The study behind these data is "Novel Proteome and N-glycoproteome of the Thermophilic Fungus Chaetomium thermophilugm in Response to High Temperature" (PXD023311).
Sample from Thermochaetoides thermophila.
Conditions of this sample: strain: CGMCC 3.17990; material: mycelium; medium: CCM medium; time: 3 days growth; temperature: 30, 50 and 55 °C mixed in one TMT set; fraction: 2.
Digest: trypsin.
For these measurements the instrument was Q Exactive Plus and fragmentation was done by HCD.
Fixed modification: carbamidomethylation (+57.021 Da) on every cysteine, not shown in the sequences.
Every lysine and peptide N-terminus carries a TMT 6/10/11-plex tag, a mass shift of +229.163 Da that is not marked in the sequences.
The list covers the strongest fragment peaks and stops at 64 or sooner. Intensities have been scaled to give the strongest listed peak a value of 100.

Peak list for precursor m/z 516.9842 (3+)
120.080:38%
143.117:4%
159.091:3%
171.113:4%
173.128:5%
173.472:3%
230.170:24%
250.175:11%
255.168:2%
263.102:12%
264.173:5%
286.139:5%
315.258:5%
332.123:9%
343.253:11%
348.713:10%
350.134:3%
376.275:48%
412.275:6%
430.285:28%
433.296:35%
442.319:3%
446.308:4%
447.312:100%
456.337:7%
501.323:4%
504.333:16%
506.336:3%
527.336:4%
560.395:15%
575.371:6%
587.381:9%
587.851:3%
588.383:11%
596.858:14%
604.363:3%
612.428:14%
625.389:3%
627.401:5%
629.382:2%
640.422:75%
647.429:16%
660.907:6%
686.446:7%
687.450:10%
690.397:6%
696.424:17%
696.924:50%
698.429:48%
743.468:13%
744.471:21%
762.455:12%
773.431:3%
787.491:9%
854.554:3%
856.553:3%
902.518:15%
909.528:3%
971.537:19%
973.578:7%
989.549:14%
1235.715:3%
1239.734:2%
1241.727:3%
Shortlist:
1) ISPIFDSLAK | high
Modifications: only the fixed ones; Theoretical neutral mass: 1547.9329 Da; Precursor error: -1.4 ppm; Backbone bonds with an ion: 9 of 9; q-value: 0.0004; From protein: Thioredoxin domain-containing protein (CTHT_0001030, G0RYY6); Residues: 36-45; Organism: Chaetomium thermophilum
Fragment matches:
376.275 → y1
447.312 → y2
560.395 → y3
647.429 → y4
762.455 → y5
909.528 → y6
343.253 → b1
430.285 → b2
527.336 → b3
640.422 → b4
787.491 → b5
902.518 → b6
989.549 → b7
412.275 → b2-H2O
971.537 → b7-H2O
315.258 → a1
612.428 → a4
263.102 → int FD
332.123 → int FDS-H2O
350.134 → int FDS
120.080 → F immonium
230.170 → cleaved tag